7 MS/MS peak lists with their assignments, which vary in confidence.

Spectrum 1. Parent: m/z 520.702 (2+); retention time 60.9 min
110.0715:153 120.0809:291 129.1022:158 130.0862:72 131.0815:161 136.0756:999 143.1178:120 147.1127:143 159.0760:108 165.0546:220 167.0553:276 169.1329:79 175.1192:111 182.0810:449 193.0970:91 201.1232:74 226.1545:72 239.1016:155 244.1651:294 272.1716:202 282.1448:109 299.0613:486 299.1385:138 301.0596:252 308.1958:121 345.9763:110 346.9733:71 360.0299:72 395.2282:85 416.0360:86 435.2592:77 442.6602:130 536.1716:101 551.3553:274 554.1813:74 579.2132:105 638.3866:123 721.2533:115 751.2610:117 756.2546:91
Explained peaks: none
Proposed peptides: none found

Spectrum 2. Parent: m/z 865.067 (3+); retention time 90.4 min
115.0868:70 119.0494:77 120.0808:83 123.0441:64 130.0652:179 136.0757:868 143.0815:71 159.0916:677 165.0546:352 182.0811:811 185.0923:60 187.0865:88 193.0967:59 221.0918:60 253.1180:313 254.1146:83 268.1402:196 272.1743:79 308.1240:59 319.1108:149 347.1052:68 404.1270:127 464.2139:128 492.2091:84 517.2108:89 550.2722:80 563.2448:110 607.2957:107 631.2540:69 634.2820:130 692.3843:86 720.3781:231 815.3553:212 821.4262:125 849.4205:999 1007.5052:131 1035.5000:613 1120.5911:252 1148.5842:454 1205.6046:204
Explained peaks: none
Proposed peptides: unassigned

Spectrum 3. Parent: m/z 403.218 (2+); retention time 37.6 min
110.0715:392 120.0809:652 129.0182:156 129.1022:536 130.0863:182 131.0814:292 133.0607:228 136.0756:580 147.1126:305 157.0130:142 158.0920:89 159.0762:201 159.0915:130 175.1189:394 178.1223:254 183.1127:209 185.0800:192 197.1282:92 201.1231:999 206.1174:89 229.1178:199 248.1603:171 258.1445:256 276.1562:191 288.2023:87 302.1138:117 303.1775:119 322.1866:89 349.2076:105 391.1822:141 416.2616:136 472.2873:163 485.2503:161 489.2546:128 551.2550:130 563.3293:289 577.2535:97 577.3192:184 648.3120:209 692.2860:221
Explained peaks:
y1 +K: 147.1126
y2 +T: 248.1603
y3 +T: 349.2076
y5 +DL: 577.3192
b2 +DL: 229.1178
y1-18: 129.1022
y1-17: 130.0863
a2: 201.1231
Proposed peptides:
* DLDLTTK (confidence 0.65)
* another sequence or form (confidence 0.35)

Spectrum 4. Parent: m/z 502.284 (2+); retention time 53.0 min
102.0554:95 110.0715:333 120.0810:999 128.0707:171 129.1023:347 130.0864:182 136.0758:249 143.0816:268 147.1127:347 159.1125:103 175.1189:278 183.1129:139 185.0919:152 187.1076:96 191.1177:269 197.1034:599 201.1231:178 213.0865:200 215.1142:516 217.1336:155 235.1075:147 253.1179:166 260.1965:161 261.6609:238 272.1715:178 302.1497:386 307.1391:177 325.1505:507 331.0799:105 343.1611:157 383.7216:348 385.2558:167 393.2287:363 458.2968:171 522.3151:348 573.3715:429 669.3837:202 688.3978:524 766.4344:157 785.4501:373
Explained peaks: none
Proposed peptides: no reliable match

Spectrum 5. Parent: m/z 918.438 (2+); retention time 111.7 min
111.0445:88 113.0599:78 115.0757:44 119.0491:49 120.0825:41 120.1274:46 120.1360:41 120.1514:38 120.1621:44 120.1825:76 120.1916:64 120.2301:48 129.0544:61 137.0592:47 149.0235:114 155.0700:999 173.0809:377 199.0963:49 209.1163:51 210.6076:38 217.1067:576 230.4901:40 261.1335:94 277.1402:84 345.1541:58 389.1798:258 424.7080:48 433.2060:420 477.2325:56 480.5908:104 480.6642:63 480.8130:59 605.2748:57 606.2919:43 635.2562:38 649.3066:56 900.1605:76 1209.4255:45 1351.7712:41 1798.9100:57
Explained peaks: none
Proposed peptides: no confident match

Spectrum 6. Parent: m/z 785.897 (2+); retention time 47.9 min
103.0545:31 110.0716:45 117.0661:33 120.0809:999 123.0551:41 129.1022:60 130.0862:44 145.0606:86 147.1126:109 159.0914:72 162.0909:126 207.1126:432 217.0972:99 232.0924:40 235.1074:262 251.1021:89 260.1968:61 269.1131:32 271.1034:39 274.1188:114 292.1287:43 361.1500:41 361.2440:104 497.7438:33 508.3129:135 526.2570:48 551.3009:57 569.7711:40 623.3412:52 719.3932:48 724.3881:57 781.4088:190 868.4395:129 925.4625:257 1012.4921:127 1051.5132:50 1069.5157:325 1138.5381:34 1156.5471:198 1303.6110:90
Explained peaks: none
Proposed peptides: no peptide assigned

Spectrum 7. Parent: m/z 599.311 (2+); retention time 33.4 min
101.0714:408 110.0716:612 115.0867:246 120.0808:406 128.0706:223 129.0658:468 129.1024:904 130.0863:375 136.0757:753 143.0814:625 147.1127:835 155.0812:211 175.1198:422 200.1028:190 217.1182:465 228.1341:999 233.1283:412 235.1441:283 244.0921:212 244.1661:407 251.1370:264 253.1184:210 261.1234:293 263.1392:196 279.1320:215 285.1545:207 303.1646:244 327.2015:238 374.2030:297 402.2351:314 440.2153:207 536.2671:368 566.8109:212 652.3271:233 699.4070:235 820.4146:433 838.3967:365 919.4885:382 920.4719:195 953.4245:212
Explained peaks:
y1 +K: 147.1127
y4 +PAS: 402.2351
y7 +PSL: 699.4070
y1-18: 129.1024
y1-17: 130.0863
y2-17: 217.1182
a1: 101.0714
Proposed peptides:
* QGTPDPSLPASK (confidence 0.70)
* another sequence or form (confidence 0.30)

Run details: Source species: Drosophila melanogaster. Peptides were produced with trypsin as the protease. Fragment spectra were generated by HCD and measured on Q Exactive.